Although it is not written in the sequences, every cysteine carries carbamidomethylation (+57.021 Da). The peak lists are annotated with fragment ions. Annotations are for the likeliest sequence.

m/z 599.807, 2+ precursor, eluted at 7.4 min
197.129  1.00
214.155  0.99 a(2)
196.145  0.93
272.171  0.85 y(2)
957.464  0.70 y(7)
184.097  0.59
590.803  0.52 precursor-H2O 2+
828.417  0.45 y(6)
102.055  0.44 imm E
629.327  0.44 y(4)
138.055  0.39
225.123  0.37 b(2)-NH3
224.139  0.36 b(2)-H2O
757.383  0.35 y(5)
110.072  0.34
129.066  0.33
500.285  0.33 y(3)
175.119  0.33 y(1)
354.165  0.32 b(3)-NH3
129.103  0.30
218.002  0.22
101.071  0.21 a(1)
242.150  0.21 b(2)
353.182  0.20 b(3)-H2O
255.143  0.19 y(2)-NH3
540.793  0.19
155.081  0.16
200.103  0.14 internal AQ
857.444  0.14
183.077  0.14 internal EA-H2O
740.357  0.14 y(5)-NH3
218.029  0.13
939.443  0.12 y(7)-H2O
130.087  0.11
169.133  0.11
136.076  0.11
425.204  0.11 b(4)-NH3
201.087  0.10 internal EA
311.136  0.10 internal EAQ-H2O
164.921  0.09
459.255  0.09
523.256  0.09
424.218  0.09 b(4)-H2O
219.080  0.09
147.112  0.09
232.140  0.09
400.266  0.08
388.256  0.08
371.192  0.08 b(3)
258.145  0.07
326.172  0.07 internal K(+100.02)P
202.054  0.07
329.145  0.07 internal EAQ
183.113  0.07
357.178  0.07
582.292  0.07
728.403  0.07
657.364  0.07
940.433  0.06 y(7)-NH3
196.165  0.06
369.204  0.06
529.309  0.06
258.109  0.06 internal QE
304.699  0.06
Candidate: QIEAQEK(+100.02)PR
Certainty: 99%
Chemical formula: C50H83N15O19
Bonds covered: 7 of 8
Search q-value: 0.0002
Taxon: Mus musculus
Precursor neutral mass: 1197.599 Da

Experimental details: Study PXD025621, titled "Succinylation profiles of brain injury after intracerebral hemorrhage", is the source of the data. Derived from Mus musculus. Conditions of this sample: strain: C57BL/6; material: brain tissue; treatment: sham (saline injection); time: 3 days after surgery; extract: succinyllysine-enriched peptides. The protein sample was treated with trypsin for digestion. Run on Q Exactive HF, fragmented with HCD.